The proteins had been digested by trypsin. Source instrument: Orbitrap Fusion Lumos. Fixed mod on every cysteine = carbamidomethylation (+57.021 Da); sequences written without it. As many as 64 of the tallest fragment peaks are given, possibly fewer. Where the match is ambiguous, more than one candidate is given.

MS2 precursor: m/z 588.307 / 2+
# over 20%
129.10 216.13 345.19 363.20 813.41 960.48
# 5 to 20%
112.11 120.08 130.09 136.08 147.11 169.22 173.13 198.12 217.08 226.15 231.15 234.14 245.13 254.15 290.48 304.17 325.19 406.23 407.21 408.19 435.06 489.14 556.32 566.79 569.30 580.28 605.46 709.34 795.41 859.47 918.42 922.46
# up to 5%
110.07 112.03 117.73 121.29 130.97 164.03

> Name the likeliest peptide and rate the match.
SKFPFYTASK
Estimated confidence: confident, 99%

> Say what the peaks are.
[(120.08, "imm. F"), (129.10, "y1-H2O"), (130.09, "y1-NH3"), (136.08, "imm. Y"), (147.11, "y1"), (198.12, "b2-H2O"), (216.13, "b2"), (234.14, "y2"), (245.13, "int FP"), (304.17, "b5++"), (345.19, "b3-H2O"), (363.20, "b3"), (406.23, "y4"), (407.21, "y7++"), (408.19, "int PFY"), (569.30, "y5"), (795.41, "y7-H2O"), (813.41, "y7"), (960.48, "y8")]

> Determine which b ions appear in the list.
b2, b3 and b5.

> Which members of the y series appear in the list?
y1, y2, y4, y5, y7 and y8.

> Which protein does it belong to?
Six-hairpin glycosidase (Fjoh_4086, A5FCH4), residues 216 to 225.